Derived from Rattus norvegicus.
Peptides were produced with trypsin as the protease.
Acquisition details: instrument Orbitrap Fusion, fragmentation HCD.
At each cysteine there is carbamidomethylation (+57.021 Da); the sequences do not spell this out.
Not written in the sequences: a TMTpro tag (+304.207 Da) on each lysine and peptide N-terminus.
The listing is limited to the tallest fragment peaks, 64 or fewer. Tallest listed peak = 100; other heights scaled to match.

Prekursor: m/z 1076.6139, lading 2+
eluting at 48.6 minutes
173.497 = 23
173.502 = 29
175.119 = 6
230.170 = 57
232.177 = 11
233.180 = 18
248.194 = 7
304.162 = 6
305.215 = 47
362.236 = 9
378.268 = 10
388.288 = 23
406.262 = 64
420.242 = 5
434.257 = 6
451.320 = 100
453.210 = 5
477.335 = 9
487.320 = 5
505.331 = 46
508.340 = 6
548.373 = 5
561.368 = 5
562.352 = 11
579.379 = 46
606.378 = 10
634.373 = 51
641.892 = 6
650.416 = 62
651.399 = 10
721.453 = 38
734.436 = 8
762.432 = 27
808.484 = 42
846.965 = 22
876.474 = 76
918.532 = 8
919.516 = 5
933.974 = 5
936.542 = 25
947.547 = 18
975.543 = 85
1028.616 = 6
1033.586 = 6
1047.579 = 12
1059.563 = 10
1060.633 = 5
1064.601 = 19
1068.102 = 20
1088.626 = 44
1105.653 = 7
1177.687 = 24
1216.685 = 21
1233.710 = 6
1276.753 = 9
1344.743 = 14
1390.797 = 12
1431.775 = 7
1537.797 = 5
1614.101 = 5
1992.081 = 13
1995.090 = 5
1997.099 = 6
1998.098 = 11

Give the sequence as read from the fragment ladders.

The neutral mass is 2151.213 Da for the 2+ precursor at m/z 1076.6139.

Start at 19.018 (water plus a proton) and follow the y series from the C-terminus:
y1 451.320: +432.302 = K(+304.21)
y2 579.379: +128.059 = Q
y3 650.416: +71.037 = A
y4 721.453: +71.037 = A
y5 808.484: +87.031 = S
y6 936.542: +128.058 = Q
y7 1064.601: +128.059 = Q
y8 1177.687: +113.086 = L/I
y9 1276.753: +99.066 = V
y10 1390.797: +114.044 = N
Spacing between the final y ion and MH+: 761.42 = a gap that this step does not resolve

Stepping through the b ions from the N-terminus, beginning from a proton (1.007):
b1 406.262: +405.255 = T with the terminal +304.21
b2 505.331: +99.069 = V
b3 634.373: +129.042 = E
b4 762.432: +128.059 = Q
b5 876.474: +114.042 = N
b6 975.543: +99.069 = V
b7 1088.626: +113.083 = L/I
b8 1216.685: +128.059 = Q
b9 1344.743: +128.058 = Q
b10 1431.775: +87.032 = S

Peptide: TVEQNVLQQSAAQK | calculated mass: 2151.214 Da. The steps do not tell L from I, so the letters chosen there are not shown by the ladders.

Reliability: near certain
Peak identities: 305.215 is intact tag, 378.268 is a1, 406.262 is b1, 451.320 is y1, 477.335 is a2, 487.320 is b2-H2O, 505.331 is b2, 561.368 is y2-H2O, 562.352 is y2-NH3, 579.379 is y2, 606.378 is a3, 634.373 is b3, 650.416 is y3, 721.453 is y4, 734.436 is a4, 762.432 is b4, 808.484 is y5, 876.474 is b5, 918.532 is y6-H2O, 919.516 is y6-NH3, 936.542 is y6, 947.547 is a6, 975.543 is b6, 1047.579 is y7-NH3, 1060.633 is a7, 1064.601 is y7, 1068.102 is p-NH3 2+, 1088.626 is b7, 1177.687 is y8, 1216.685 is b8, 1276.753 is y9, 1344.743 is b9, 1390.797 is y10, 1431.775 is b10